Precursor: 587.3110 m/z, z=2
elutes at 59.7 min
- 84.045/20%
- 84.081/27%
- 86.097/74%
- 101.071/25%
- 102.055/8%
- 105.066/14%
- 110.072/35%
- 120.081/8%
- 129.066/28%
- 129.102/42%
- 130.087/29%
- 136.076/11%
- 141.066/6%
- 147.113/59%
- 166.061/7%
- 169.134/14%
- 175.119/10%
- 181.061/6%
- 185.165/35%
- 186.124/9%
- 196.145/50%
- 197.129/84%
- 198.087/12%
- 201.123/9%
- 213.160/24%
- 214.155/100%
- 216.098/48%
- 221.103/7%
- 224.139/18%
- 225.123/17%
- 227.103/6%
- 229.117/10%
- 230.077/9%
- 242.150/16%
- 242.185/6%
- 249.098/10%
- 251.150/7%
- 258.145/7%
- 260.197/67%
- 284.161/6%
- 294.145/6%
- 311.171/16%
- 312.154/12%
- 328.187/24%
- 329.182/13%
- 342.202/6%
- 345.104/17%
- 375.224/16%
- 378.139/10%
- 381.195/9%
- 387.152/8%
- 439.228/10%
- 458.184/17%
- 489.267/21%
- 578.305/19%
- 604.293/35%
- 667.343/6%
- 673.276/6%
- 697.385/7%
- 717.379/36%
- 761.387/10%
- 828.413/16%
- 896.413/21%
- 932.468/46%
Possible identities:
1. QISQIDNDLK | 99%
Mods: none; Molecular formula: C49H84N14O19; Error: +3.2 ppm; Bond coverage: 8 of 9; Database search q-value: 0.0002; Protein: V-type proton ATPase subunit C (vha-11, Q9XXU9); Protein's organism: Caenorhabditis elegans; Neutral mass: 1172.607 Da; Order not shown by the fragments: Q1-I2
Peaks accounted for: 84.045: imm(Q-NH3), 84.081: imm(K-NH3), 86.097: imm(L/I), 101.071: a1, 129.102: y1-H2O, 130.087: y1-NH3, 147.113: y1, 198.087: internal-SQ-H2O, 201.123: internal-IS, 214.155: a2, 216.098: internal-SQ, 224.139: b2-H2O, 225.123: b2-NH3, 229.117: internal-ID, 230.077: internal-DN, 242.150: b2, 242.185: y2-H2O, 260.197: y2, 311.171: b3-H2O, 312.154: b3-NH3, 329.182: b3, 345.104: internal-DND, 375.224: y3, 439.228: b4-H2O, 489.267: y4, 578.305: prec-H2O(2+), 604.293: y5, 667.343: b6-H2O, 717.379: y6, 828.413: y7-NH3, 896.413: b8-H2O, 932.468: y8

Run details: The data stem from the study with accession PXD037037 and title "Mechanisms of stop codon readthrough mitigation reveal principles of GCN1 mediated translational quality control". Species listed for the study: Caenorhabditis elegans and Homo sapiens. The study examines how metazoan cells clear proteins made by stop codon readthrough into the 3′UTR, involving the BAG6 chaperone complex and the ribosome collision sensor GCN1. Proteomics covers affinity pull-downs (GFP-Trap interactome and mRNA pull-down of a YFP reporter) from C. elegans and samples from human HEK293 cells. The protease here was trypsin. Mass spectrometer: Q Exactive HF. Fragmentation method: HCD.